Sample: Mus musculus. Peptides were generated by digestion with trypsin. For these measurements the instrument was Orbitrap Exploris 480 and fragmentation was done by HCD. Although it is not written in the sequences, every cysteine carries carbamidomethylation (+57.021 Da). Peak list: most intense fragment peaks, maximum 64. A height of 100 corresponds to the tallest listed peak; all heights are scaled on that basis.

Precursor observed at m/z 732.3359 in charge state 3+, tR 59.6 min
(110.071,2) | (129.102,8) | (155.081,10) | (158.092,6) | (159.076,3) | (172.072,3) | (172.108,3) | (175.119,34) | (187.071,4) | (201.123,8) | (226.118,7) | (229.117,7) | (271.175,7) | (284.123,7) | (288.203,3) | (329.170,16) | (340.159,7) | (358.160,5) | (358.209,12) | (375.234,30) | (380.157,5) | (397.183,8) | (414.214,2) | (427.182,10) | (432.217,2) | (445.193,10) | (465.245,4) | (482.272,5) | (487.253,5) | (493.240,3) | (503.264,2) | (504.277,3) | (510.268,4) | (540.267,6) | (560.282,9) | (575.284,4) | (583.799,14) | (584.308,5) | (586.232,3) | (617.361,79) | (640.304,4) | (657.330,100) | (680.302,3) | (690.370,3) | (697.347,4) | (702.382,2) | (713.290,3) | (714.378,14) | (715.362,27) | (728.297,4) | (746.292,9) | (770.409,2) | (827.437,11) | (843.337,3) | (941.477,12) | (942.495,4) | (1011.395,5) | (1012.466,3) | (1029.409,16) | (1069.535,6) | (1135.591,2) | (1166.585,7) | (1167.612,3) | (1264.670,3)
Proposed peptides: {"GEDGKDGSPGEPGANGLPGAAGER": "99%"}
Chemical formula: C88H139N29O37
Monoisotopic mass: 2193.9887 Da
Matched intensity: 52%
Bond coverage: 12 of 23
Protein: Collagen alpha-1(III) chain (Col3a1, P08121)
Species: Mus musculus
Neutral mass: 2193.986 Da
Marked peaks: 155.081 PG internal | 158.092 y1-NH3 | 159.076 a2 | 172.072 NG internal | 175.119 y1 | 187.071 b2 | 226.118 PGA internal | 284.123 PGE internal | 329.170 y7^2 | 340.159 PGAN internal | 397.183 PGANG internal | 414.214 y9^2 | 432.217 y4 | 510.268 PGANGL internal | 560.282 y6 | 575.284 y13-NH3^2 | 583.799 y13^2 | 640.304 y7-NH3 | 657.330 y7 | 713.290 b16^2 | 746.292 b8 | 770.409 y8 | 827.437 y9 | 843.337 b9 | 941.477 y10 | 1011.395 b11-H2O | 1029.409 b11 | 1069.535 y12 | 1166.585 y13